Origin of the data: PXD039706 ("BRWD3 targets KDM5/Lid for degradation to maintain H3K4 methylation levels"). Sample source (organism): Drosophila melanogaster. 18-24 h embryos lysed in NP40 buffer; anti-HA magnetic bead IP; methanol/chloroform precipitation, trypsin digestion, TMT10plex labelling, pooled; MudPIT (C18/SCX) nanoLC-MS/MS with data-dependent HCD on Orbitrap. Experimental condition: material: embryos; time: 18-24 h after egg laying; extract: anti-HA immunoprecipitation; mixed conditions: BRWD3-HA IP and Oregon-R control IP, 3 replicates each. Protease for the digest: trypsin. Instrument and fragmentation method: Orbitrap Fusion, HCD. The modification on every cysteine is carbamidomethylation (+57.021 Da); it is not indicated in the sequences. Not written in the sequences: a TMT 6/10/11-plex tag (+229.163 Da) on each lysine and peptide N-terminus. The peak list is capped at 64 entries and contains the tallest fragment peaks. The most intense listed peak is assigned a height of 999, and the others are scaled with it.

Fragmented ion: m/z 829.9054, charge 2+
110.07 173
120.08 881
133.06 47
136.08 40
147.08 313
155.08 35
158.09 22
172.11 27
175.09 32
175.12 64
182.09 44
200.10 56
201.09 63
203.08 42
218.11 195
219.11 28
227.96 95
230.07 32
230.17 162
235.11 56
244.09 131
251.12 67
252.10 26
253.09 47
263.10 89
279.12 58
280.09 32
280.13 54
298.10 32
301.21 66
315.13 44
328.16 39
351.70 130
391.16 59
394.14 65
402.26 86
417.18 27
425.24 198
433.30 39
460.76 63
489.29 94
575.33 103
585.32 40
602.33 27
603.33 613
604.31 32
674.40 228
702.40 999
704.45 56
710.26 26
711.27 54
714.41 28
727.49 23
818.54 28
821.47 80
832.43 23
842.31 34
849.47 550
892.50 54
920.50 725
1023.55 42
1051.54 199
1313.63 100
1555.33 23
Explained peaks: Imm-F 120.08; y1 147.08; internal AM-CO 175.09; y2-H2O 200.10; y2-NH3 201.09; internal AM 203.08; y2 218.11; internal FA 219.11; cleaved tag 230.17; internal FD-CO 235.11; internal DQ 244.09; internal MF-CO 251.12; internal FD 263.10; internal MF 279.12; b1 301.21; internal DQA 315.13; y3-H2O 328.16; internal FDQ 391.16; internal MFD 394.14; b2 402.26; b3 489.29; a4 575.33; b4-H2O 585.32; b4 603.33; a5 674.40; b5 702.40; a6 821.47; b6-NH3 832.43; b6 849.47; a7 892.50; b7 920.50; a8 1023.55; b8 1051.54; b10 1313.63
Assignment: ATSNVFAMFDQAQ (99%)
Mods: only the fixed ones
Elemental formula: C70[13C]4H112N17[15N]O23S
Explained intensity: 80%
Backbone bonds with an ion: 11 of 12
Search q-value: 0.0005
Residues whose order the peaks leave open: F9-D10